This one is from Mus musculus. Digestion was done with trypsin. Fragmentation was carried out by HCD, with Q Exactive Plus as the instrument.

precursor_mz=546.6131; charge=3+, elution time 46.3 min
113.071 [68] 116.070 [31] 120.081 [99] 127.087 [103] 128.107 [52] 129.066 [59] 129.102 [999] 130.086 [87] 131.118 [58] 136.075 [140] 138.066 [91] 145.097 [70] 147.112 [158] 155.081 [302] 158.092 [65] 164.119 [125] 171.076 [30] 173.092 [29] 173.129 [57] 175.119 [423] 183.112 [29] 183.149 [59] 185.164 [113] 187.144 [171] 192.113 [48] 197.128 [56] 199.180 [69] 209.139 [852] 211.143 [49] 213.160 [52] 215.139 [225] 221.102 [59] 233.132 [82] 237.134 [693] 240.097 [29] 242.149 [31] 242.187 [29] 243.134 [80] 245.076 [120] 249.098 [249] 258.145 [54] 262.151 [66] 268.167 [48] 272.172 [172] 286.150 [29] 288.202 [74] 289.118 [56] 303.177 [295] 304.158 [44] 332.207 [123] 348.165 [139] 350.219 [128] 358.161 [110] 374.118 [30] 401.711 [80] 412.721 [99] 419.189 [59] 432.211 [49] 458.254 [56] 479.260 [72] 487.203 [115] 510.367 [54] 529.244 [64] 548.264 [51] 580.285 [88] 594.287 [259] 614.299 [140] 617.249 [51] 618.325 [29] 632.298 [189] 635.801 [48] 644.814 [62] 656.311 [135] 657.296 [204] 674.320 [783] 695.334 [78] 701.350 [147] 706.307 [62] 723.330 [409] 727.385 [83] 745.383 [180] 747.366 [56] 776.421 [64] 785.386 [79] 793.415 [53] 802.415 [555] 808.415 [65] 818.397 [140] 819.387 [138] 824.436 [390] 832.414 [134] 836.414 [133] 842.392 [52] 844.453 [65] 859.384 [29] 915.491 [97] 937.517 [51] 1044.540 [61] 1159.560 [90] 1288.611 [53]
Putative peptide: HVIEDEIKQNEQR
Posterior probability: 99%
Could also be: none close
PTMs: none | Theoretical neutral mass: 1636.8169 Da | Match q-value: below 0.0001 | From protein: Adenomatous polyposis coli protein (Apc, Q61315) | Organism: Mus musculus | Observed mass: 1636.817 Da | Order not shown by the fragments: H1-V2, Q9-E11
Matched peaks: 158.092 (y1-NH3) | 175.119 (y1) | 185.164 (internal VI-CO) | 209.139 (a2) | 213.160 (internal VI) | 215.139 (internal IE-CO) | 237.134 (b2) | 242.187 (internal IK) | 243.134 (internal IE) | 245.076 (internal ED) | 286.150 (y2-NH3) | 303.177 (y2) | 332.207 (b3-H2O) | 350.219 (b3) | 358.161 (internal IED) | 374.118 (internal EDE) | 401.711 (y6(2+)) | 458.254 (y7(2+)) | 479.260 (b4) | 487.203 (internal IEDE) | 580.285 (y9(2+)) | 594.287 (b5) | 635.801 (y10-H2O(2+)) | 644.814 (y10(2+)) | 656.311 (y5-H2O) | 657.296 (y5-NH3) | 674.320 (y5) | 695.334 (a6) | 701.350 (y11(2+)) | 723.330 (b6) | 785.386 (y6-NH3) | 802.415 (y6) | 808.415 (a7) | 818.397 (b7-H2O) | 836.414 (b7) | 915.491 (y7) | 1044.540 (y8) | 1159.560 (y9) | 1288.611 (y10)